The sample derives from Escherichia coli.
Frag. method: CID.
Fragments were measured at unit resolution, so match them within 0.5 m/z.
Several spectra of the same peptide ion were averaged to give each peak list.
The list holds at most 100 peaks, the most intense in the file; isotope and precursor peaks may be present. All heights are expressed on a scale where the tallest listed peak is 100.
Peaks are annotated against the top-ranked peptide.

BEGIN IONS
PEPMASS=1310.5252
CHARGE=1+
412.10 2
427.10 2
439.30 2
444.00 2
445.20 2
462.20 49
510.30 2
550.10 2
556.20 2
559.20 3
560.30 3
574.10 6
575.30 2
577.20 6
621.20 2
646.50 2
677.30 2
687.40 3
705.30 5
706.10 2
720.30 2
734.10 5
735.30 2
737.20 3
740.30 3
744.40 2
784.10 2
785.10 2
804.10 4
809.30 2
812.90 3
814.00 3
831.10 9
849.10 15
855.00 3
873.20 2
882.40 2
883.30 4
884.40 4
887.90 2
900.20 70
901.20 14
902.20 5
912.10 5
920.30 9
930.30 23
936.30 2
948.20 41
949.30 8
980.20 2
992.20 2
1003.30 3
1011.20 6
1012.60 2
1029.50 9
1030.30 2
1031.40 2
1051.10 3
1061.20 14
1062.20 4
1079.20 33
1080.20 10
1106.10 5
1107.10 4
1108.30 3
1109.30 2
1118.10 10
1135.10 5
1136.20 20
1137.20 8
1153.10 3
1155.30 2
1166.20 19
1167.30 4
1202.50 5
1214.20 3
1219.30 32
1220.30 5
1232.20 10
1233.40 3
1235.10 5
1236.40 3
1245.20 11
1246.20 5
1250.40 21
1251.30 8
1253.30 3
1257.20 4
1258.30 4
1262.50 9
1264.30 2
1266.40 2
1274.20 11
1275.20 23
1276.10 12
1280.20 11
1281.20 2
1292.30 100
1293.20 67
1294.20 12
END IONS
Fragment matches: 462.20 (y4+) | 900.20 (y7+ +YC[Carbamidomethyl]D) | 1166.20 (y9+ +HE) | 849.10 (b7+) | 948.20 (b8+ +V) | 1079.20 (b9+ +M) | 1136.20 (b10+ +G) | 831.10 (b7-H2O+) | 930.30 (b8-H2O+) | 1061.20 (b9-H2O+) | 1118.10 (b10-H2O+) | 1292.30 (p-H2O+) | 901.20 (y7+ M+1) | 949.30 (b8+ M+1) | 1062.20 (b9-H2O+ M+1) | 1080.20 (b9+ M+1) | 1137.20 (b10+ M+1) | 1167.30 (y9+ M+1)
Likeliest peptide: GSHEYC[Carbamidomethyl]DVMGR
P(correct): 99%
Mods: carbamidomethylation on C6; Molecular formula: C52H79N17O19S2; Calculated mass: 1309.5180 Da; Share of listed intensity explained: 50%; Bond coverage: 6 of 10; Source protein: 2-amino-3-ketobutyrate coenzyme A ligase (kbl, P0AB77); Organism: Escherichia coli